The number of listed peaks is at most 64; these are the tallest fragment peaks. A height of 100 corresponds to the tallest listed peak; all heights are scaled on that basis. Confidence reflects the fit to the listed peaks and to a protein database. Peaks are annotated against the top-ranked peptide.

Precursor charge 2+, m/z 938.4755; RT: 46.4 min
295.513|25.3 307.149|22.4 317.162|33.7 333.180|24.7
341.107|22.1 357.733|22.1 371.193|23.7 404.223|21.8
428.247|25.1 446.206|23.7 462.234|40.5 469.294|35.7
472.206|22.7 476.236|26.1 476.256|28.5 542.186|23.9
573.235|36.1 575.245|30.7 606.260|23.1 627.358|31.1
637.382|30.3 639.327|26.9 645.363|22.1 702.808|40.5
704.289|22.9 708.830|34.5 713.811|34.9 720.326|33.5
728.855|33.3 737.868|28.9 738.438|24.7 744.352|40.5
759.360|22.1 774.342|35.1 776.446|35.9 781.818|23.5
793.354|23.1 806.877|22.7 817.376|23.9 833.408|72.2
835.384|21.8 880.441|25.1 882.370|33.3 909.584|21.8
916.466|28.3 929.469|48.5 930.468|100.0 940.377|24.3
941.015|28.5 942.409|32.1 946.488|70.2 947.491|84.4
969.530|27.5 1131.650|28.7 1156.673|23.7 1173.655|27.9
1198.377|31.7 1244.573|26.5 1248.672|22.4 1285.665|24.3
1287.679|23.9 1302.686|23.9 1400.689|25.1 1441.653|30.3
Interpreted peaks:
720.326	y6
833.408	y7 +L
946.488	y8 +L
317.162	b2 +KM(cam)
446.206	b3 +E
575.245	b4 +E
704.289	b5 +E
817.376	b6 +I
930.468	b7 +L
1285.665	b10 +LLE
1400.689	b11 +D
929.469	prec-H2O(2+)
947.491	y8 iso1
Assignment: KM(cam)EEEILLLEDQNSK (prob. 45%); alternatively KME(cam)EEILLLEDQNSK (prob. 15%); alternatively K(cam)MEEEILLLEDQNSK (prob. 5%)

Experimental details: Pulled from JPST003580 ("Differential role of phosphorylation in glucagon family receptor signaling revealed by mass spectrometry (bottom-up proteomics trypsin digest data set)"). Species sampled: Homo sapiens. Conditions of this sample: strain: FreeStyle 293-F; material: cells; treatment: vehicle (DMSO); time: 10 min. Enzymatic digestion was performed using trypsin.